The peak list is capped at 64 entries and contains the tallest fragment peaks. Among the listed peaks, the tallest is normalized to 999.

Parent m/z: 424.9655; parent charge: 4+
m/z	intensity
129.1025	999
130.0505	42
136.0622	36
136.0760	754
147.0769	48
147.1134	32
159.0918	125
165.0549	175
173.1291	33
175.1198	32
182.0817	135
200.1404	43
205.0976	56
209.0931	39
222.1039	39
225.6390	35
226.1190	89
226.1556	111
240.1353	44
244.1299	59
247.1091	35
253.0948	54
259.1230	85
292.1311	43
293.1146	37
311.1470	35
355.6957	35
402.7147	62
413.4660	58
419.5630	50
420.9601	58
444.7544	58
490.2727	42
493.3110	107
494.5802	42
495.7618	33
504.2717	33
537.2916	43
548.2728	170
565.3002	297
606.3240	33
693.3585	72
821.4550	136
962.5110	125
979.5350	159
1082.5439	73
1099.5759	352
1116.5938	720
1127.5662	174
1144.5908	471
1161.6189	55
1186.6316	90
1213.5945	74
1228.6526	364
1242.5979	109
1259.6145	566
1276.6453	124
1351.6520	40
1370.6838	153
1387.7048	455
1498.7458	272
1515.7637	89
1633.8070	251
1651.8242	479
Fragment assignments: 182.08 = y1; 225.64 = b3 2+; 565.30 = b4; 693.36 = b5; 821.46 = b6; 504.27 = b7 2+; 1144.59 = b8; 1259.61 = b9; 1387.70 = b10; 1515.76 = b11; 292.13 = y2-H2O; 293.11 = y2-NH3; 548.27 = b4-NH3; 402.71 = b6-NH3 2+; 495.76 = b7-NH3 2+; 1127.57 = b8-NH3; 1242.60 = b9-NH3; 1370.68 = b10-NH3; 1498.75 = b11-NH3; 1116.59 = a8; 244.13 = int DK; 253.09 = int HD; 136.08 = imm(Y); 159.09 = imm(W)
Shortlist:
  HRRDQKWHDKQY	confident, 99%
Modifications: none
Theoretical neutral mass: 1695.8342 Da
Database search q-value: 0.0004
Protein: Small ribosomal subunit protein uS12 (RPS23, P62266)
Protein's organism: Homo sapiens
Neutral mass: 1695.833 Da

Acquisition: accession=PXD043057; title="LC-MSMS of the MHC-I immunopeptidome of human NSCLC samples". The sample was sourced from Homo sapiens. Experimental condition: material: lung tumor tissue; clinical group: non-small cell lung carcinoma; extract: MHC class I immunoprecipitation (W6/32), eluted peptides. Digestion enzyme: none used. Note that the instrument was orbitrap.